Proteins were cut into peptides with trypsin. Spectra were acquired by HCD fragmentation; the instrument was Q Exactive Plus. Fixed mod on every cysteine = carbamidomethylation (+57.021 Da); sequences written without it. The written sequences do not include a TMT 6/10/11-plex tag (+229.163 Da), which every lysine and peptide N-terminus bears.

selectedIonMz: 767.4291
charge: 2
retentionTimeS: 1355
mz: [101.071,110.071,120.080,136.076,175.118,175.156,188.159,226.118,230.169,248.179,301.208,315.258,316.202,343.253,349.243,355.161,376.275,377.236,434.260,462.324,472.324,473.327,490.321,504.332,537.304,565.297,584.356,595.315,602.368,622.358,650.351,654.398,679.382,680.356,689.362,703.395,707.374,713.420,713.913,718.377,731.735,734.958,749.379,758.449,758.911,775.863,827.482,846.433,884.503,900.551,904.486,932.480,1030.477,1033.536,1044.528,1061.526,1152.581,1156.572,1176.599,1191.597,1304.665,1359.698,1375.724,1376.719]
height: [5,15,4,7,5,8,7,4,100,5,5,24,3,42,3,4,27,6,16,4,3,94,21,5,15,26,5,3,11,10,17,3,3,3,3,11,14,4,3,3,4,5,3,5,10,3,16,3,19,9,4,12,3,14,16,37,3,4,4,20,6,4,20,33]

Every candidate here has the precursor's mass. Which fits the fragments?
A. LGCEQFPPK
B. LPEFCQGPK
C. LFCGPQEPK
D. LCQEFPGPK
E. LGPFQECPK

Answer: C, LFCGPQEPK. Ion types: b and y; matched: 6 for A, 5 for B, 13 for C, 5 for D and 5 for E.

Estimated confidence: confident
Ions assigned: cleaved tag at 230.169, y2 at 473.327, b1 at 343.253, b7 at 1061.526, y1 at 376.275, a1 at 315.258, b2 at 490.321, y8 at 1191.597, y6 at 884.503, b3 at 650.351, y5 at 827.482, y7 at 1044.528, a7 at 1033.536, b4 at 707.374, b6 at 932.480, y3 at 602.368, prec-NH3^2+ at 758.911, a3 at 622.358, immonium Q at 101.071, y3-H2O at 584.356, immonium F at 120.080, a6 at 904.486, internal PQ at 226.118, a2 at 462.324, internal PQE at 355.161, b4-H2O at 689.362, a4 at 679.382